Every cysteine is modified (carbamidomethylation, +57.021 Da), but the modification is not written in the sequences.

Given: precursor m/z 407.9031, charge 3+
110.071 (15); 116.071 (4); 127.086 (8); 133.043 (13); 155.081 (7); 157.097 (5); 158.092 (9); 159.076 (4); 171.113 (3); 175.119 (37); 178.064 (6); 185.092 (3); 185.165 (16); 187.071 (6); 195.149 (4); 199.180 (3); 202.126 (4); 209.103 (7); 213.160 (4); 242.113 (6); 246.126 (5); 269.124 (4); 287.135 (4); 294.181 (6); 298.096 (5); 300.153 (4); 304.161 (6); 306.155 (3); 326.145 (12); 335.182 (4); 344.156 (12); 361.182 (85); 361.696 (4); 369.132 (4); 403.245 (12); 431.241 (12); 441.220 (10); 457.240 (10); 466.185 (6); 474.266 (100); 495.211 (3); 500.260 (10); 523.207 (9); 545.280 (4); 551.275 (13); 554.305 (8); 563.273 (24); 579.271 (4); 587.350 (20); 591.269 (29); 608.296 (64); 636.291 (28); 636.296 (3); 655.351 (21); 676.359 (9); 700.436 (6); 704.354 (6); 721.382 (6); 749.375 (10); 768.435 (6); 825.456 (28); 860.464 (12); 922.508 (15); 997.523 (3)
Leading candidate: IVSPGLTIHER
Estimated probability: 0.99
Formula: C54H92N16O16
Error: -0.2 ppm
Cleavages seen: 9 of 10
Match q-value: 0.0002
Stretches of unproven order: I1-V2
Fragment assignments: y1 175.119 | y2 304.161 | y3 441.220 | y4 554.305 | y5 655.351 | y6 768.435 | y7 825.456 | y8 922.508 | b2 213.160 | y1-NH3 158.092 | y2-NH3 287.135 | b2-H2O 195.149 | a2 185.165 | internal-SPG 242.113 | immonium H 110.071

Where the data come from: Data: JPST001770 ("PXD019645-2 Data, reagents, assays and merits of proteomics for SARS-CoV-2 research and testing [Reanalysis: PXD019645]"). The study provides deep-scale proteomes of cell lines used in SARS-CoV-2 research (Calu-3, Caco-2, ACE2-transfected A549 and Vero E6) and follows proteome changes in Vero E6 cells on viral infection. It also builds spectral libraries for DIA and PRM assays of SARS-CoV-2 proteins. The protease used was trypsin. Data were collected on Orbitrap Fusion Lumos.